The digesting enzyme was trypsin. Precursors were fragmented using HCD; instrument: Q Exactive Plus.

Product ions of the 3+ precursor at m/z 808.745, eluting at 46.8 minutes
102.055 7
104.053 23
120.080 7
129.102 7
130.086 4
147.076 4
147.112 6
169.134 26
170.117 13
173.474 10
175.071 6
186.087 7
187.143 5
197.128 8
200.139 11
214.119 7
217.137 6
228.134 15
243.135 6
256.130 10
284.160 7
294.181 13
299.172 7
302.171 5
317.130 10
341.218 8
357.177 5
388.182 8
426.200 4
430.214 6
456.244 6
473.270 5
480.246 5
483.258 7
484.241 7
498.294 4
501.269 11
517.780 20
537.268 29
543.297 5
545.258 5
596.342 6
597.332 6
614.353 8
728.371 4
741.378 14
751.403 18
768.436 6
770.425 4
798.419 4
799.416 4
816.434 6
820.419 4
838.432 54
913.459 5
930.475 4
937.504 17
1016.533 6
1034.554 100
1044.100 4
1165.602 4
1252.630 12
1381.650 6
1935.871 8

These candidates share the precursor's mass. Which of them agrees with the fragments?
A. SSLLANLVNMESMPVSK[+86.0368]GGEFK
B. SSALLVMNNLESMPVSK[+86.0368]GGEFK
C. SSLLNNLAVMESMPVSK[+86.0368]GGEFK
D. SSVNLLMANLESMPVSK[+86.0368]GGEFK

Answer: D
b and y ions with a match: 13 for A, 15 for B, 13 for C and 18 for D.

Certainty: 90%
Peaks accounted for:
1034.554 y9
838.432 y7
537.268 y5
169.134 internal PV-CO
104.053 Imm-M
517.780 y9^2
751.403 y6
937.504 y8
228.134 internal NL
294.181 y2
1252.630 y11
200.139 internal NL-CO
501.269 b5
317.130 internal MAN
256.130 b3-H2O
197.128 internal PV
614.353 b6
388.182 b4
341.218 internal NLL
102.055 Imm-E
186.087 internal AN
284.160 internal PVS
483.258 b5-H2O
129.102 y1-H2O
120.080 Imm-F
299.172 internal ANL
484.241 b5-NH3
214.119 internal VN
597.332 b6-NH3
1381.650 y12
430.214 internal LMAN
1016.533 y9-H2O
596.342 b6-H2O
175.071 b2
816.434 b8
243.135 internal LE
147.112 y1
473.270 a5
480.246 y4
302.171 internal SK[+86.0368]
357.177 internal NLE
913.459 b9-NH3
147.076 a2
1165.602 y10
799.416 b8-NH3
130.086 y1-NH3
820.419 y7-H2O
798.419 b8-H2O
930.475 b9
728.371 b7-NH3
498.294 internal PVSK[+86.0368]